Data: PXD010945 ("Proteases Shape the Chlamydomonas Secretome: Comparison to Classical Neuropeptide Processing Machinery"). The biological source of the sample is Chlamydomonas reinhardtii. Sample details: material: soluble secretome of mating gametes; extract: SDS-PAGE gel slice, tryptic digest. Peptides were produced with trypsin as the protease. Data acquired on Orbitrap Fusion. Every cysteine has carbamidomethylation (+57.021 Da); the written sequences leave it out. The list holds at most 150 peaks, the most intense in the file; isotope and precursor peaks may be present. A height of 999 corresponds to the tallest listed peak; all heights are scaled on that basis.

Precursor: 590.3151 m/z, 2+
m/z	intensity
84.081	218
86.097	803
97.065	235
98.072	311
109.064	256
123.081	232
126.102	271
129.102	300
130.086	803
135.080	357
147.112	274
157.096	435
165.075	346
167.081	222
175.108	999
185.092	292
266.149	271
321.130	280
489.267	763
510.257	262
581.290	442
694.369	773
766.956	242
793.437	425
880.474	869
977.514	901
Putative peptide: TTPSVIAFTDK
Conf.: confident
PTMs: none
Share of listed intensity explained: 70%
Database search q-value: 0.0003
Protein match: Uncharacterized protein (CHLRE_09g393200v5, A0A2K3DDD4)
Location: 73-83
Organism: Chlamydomonas reinhardtii
Observed mass: 1178.616 Da
Order taken from the database: F8-D10
Ion assignments:
- imm K-NH3, 84.081
- imm L/I, 86.097
- y1-H2O, 129.102
- y1-NH3, 130.086
- y1, 147.112
- a2, 175.108
- b2-H2O, 185.092
- y9++, 489.267
- y4, 510.257
- y5, 581.290
- y6, 694.369
- y7, 793.437
- y8, 880.474
- y9, 977.514